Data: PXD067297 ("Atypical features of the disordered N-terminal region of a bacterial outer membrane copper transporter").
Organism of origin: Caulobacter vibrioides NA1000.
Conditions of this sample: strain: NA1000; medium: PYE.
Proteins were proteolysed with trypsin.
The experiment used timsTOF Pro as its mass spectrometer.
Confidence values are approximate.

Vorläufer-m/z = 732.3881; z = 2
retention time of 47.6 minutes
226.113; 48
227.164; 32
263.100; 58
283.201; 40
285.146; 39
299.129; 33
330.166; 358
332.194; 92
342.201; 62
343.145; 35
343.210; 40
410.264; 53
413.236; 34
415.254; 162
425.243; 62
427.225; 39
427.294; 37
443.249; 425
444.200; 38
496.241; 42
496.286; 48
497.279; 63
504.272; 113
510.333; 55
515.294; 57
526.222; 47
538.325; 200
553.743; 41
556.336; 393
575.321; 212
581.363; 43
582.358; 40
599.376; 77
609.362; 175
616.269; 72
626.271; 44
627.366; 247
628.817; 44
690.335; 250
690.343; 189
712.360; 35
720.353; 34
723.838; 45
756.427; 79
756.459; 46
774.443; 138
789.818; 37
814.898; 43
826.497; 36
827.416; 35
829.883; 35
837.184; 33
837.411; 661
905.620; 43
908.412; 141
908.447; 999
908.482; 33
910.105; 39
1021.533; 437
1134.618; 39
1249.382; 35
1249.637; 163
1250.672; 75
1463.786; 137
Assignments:
m/z 332.194: y4+
m/z 504.272: y6+
m/z 575.321: y7+
m/z 690.343: y8+
m/z 837.411: y9+
m/z 908.447: y10+
m/z 1021.533: y11+
m/z 1134.618: y12+
m/z 1249.637: y13+
m/z 330.166: b3+
m/z 443.249: b4+
m/z 556.336: b5+
m/z 627.366: b6+
m/z 774.443: b7+
m/z 425.243: b4-H2O+
m/z 538.325: b5-H2O+
m/z 609.362: b6-H2O+
m/z 756.427: b7-H2O+
m/z 415.254: a4+
m/z 599.376: a6+
m/z 1463.786: prec+
m/z 342.201: LDL internal
Top candidate: TLDLLAFDAATGAGK
Estimated confidence: 0.99
Alternatives: none in contention
Mass error: -3.5 ppm; Matched intensity: 72%; Cleavages seen: 9 of 14; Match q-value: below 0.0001; Protein: Xaa-pro dipeptidyl-peptidase (CCNA_02237, A0A0H3CBJ5); Measured neutral mass: 1462.762 Da